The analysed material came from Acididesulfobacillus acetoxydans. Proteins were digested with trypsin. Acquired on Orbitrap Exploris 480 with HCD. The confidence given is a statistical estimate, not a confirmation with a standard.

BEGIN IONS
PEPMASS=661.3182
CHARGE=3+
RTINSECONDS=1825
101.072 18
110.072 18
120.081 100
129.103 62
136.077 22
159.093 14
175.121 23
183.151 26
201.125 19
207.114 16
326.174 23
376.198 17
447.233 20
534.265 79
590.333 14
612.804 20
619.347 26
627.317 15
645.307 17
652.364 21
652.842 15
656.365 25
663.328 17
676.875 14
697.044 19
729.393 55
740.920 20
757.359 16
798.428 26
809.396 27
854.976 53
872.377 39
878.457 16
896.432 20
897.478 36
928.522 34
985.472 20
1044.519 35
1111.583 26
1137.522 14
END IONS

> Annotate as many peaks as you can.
{"immonium Q": 101.07, "immonium H": 110.07, "immonium F": 120.08, "immonium Y": 136.08, "y1": 175.12, "a2": 201.13, "y3": 376.20, "y4": 447.23, "y5": 534.27, "y6-NH3": 645.31, "b6": 757.36, "y7": 809.40, "b7": 872.38, "y8": 896.43, "b8": 985.47}

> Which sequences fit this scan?
DILHDYDLTSFQSASNR
Estimated probability: 0.99

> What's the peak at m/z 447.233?
At m/z 447.233 the ion is y4, which denotes the last 4 residues (ASNR), charge 1+.